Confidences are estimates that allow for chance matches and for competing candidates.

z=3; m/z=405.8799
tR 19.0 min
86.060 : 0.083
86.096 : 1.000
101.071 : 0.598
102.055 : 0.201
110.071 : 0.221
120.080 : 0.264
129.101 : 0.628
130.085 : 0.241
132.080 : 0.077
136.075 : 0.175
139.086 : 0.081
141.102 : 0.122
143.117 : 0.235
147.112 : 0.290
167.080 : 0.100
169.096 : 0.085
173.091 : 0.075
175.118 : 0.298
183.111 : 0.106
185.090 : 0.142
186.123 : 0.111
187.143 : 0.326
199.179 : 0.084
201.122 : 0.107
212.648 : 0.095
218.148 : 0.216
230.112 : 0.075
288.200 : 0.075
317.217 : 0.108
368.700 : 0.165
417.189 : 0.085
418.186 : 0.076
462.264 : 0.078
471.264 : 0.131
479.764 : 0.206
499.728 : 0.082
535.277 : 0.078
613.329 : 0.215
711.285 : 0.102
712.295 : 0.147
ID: (cam)-AEDREQLVAK
Probability: 0.35
Assignments: immonium L/I at 86.10, a1 at 101.07, immonium E at 102.06, y1-H2O at 129.10, y1-NH3 at 130.09, y1 at 147.11, y2-NH3 at 201.12, y2 at 218.15, a2 at 230.11, y3 at 317.22, y8++ at 479.76, y9-H2O++ at 535.28

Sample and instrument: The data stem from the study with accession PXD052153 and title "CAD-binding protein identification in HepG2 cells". Taxon: Homo sapiens. Enzyme used for proteolysis: trypsin. Instrument: Q Exactive; fragmentation: HCD.